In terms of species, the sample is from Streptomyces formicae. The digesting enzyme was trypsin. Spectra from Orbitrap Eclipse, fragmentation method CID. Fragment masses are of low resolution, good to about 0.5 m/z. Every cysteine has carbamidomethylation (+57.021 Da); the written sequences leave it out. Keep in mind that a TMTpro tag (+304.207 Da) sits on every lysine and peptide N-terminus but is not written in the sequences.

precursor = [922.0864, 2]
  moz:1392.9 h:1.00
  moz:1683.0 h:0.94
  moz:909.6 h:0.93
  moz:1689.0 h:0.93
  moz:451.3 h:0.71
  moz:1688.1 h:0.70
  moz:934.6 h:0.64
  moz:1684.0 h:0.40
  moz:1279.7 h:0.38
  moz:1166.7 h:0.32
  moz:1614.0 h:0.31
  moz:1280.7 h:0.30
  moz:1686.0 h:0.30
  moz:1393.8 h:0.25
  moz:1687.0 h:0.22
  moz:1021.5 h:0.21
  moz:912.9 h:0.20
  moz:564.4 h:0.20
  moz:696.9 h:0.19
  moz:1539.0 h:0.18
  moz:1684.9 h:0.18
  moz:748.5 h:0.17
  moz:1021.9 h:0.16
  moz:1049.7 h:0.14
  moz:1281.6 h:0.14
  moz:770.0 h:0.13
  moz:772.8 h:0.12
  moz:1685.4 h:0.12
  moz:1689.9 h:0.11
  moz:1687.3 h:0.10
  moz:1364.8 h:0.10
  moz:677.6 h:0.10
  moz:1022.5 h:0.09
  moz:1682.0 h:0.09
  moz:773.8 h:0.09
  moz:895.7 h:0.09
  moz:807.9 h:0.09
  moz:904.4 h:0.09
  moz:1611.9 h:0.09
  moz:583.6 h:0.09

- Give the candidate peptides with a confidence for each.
  GKDWALIK [0.99]

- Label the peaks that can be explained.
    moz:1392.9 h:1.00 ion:b7
  moz:1683.0 h:0.94 ion:?
  moz:909.6 h:0.93 ion:b3
  moz:1689.0 h:0.93 ion:?
  moz:451.3 h:0.71 ion:y1
  moz:1688.1 h:0.70 ion:?
  moz:934.6 h:0.64 ion:y5
  moz:1684.0 h:0.40 ion:?
  moz:1279.7 h:0.38 ion:b6
  moz:1166.7 h:0.32 ion:b5
  moz:1614.0 h:0.31 ion:?
  moz:1280.7 h:0.30 ion:b6 iso1
  moz:1686.0 h:0.30 ion:?
  moz:1393.8 h:0.25 ion:b7 iso1
  moz:1687.0 h:0.22 ion:?
  moz:1021.5 h:0.21 ion:?
  moz:912.9 h:0.20 ion:parent-H2O²⁺
  moz:564.4 h:0.20 ion:y2
  moz:696.9 h:0.19 ion:b7²⁺
  moz:1539.0 h:0.18 ion:?
  moz:1684.9 h:0.18 ion:?
  moz:748.5 h:0.17 ion:y4
  moz:1021.9 h:0.16 ion:?
  moz:1049.7 h:0.14 ion:y6
  moz:1281.6 h:0.14 ion:?
  moz:770.0 h:0.13 ion:?
  moz:772.8 h:0.12 ion:?
  moz:1685.4 h:0.12 ion:?
  moz:1689.9 h:0.11 ion:?
  moz:1687.3 h:0.10 ion:?
  moz:1364.8 h:0.10 ion:?
  moz:677.6 h:0.10 ion:y3
  moz:1022.5 h:0.09 ion:?
  moz:1682.0 h:0.09 ion:?
  moz:773.8 h:0.09 ion:?
  moz:895.7 h:0.09 ion:?
  moz:807.9 h:0.09 ion:?
  moz:904.4 h:0.09 ion:?
  moz:1611.9 h:0.09 ion:?
  moz:583.6 h:0.09 ion:?

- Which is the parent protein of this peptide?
  Trypsin-like protease (KY5_1984c, A0A291Q5W9), residues 134 to 141; number of other genes with the same peptide: 1.

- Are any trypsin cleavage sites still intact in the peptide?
  Missed cleavages: 1; C-terminal to K2.

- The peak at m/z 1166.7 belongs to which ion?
  mz=1166.7; ion=b5; description=the first 5 residues (GKDWA), charge 1+